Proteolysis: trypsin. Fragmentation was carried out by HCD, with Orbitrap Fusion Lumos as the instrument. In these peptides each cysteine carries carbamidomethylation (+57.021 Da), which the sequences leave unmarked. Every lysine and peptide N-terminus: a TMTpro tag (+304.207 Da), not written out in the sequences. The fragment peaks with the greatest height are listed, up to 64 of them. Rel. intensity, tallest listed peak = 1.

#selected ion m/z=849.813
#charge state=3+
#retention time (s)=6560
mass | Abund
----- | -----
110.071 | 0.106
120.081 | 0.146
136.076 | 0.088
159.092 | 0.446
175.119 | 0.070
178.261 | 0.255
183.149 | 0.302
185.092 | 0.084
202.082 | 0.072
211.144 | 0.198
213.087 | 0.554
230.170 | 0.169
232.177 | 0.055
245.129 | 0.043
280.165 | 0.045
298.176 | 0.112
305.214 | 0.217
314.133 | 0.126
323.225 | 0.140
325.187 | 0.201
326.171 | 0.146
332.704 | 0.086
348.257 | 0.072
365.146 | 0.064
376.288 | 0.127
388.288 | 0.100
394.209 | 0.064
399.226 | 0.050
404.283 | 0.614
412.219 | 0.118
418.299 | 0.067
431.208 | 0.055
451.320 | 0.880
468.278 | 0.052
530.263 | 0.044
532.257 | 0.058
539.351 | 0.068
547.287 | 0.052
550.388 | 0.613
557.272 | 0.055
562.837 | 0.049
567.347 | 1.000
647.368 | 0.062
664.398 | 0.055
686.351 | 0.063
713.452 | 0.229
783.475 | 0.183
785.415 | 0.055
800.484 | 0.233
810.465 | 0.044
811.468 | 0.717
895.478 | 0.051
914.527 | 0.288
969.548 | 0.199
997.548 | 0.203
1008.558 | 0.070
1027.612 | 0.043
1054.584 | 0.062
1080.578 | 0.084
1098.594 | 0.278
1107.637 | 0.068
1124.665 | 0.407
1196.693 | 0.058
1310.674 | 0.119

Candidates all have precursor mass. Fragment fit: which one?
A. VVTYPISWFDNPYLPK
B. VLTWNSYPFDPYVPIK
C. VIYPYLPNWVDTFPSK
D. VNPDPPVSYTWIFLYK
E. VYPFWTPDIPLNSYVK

E, which is VYPFWTPDIPLNSYVK. Number of matched b and y ions: 2 for A, 2 for B, 2 for C, 2 for D and 15 for E.

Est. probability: 0.99
Assigned peaks:
120.081	imm. F
136.076	imm. Y
159.092	imm. W
183.149	IP-CO internal
185.092	PD-CO internal
202.082	NS internal
211.144	IP internal
213.087	PD internal
245.129	PF internal
305.214	whole tag
314.133	TPD internal
325.187	PLN internal
326.171	PDI internal
365.146	NSY internal
376.288	a1
404.283	b1
412.219	PLNS internal
431.208	PFW internal
451.320	y1
532.257	PFWT internal
539.351	a2
550.388	y2
562.837	y7++
567.347	b2
664.398	b3
713.452	y3
783.475	a4
800.484	y4
811.468	b4
914.527	y5
969.548	a5
997.548	b5
1027.612	y6
1080.578	b6-H2O
1098.594	b6
1107.637	y7-NH3
1124.665	y7
1310.674	b8